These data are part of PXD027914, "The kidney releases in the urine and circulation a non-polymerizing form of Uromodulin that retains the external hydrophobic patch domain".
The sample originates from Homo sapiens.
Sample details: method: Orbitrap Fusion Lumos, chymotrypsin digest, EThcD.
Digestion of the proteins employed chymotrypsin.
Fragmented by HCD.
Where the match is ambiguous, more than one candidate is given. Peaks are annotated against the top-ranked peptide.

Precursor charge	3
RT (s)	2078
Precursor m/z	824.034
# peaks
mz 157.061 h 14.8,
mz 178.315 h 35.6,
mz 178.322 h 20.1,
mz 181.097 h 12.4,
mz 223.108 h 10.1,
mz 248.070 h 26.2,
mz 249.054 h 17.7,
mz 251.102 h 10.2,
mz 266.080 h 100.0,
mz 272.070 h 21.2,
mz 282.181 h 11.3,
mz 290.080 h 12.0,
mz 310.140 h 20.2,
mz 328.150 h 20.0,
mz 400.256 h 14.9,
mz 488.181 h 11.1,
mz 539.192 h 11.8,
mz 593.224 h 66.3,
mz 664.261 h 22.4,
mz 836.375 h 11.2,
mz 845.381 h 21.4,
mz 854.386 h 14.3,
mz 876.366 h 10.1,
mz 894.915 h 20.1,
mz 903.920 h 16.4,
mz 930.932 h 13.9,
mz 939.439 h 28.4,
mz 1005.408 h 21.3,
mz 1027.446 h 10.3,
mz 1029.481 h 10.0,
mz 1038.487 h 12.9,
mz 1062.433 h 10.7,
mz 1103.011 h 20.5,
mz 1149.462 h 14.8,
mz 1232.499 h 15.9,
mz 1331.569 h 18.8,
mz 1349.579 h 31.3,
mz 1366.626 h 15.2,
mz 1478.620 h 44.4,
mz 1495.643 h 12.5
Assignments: y2 +C(+57.02)S = 266.08, y5 +PTE = 593.22, y6 +A = 664.26, b2 +YS = 251.10, b4 +C(+57.02)Q = 539.19, b7 +VTH = 876.37, b8 +E = 1005.41, b9 +G = 1062.43, b10 +S = 1149.46, b12 +TV = 1349.58, b13 +E = 1478.62, b15 2+ +KT = 854.39, b16 2+ +V = 903.92, b17 2+ +A = 939.44, b19 2+ +PT = 1038.49, b20 2+ +E = 1103.01, y2-H2O = 248.07, b11-H2O = 1232.50, b12-H2O = 1331.57, b15-H2O 2+ = 845.38, b16-H2O 2+ = 894.92, b17-NH3 2+ = 930.93, b19-H2O 2+ = 1029.48, a2 = 223.11, int. EC(+57.02)-H2O = 272.07, int. EC(+57.02) = 290.08, int. PTE-H2O = 310.14, int. PTE = 328.15, int. KTVA = 400.26, int. PTEC(+57.02) = 488.18
ID: YSC(+57.02)QVTHEGSTVEKTVAPTEC(+57.02)S (confidence 0.99)
Mods: carbamidomethylation on C3 and carbamidomethylation on C21
Chemical formula: C101H160N28O40S2
Monoisotopic mass: 2469.0788 Da
Explained intensity: 81%
Backbone bonds with an ion: 13 of 21
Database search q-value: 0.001
Observed mass: 2469.080 Da
Residues the ladder does not order: Y1-S2, C3-Q4, V5-H7, T11-V12, K14-T15, P18-T19, C21-S22